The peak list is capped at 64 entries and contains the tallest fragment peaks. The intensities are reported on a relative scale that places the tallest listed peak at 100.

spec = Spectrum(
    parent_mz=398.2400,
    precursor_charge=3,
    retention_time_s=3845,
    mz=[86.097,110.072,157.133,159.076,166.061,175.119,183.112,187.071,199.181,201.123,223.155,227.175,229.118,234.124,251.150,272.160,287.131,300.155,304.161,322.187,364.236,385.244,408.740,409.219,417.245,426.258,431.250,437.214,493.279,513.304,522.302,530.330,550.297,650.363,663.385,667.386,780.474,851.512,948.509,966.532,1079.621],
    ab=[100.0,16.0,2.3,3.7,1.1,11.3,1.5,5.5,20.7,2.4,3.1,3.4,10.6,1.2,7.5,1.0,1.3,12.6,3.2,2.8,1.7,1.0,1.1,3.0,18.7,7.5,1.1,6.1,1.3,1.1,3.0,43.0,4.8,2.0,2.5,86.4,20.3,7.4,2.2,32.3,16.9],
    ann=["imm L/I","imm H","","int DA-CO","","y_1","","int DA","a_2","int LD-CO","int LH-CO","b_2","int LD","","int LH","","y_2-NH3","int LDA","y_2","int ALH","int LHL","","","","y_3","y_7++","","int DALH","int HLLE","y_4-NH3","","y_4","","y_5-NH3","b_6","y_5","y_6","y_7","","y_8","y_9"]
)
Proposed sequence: ILDALHLLER [0.99]
Monoisotopic mass: 1191.6976 Da | Precursor error: +0.5 ppm | Matched intensity: 95% | Bond coverage: 9 of 9 | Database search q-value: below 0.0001 | Organism: Sordaria macrospora | Observed mass: 1191.698 Da | Residues the ladder does not order: none

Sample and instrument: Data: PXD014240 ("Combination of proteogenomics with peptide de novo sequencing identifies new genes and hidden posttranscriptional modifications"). The sample analysed here came from Sordaria macrospora. Protein digestion was performed with trypsin.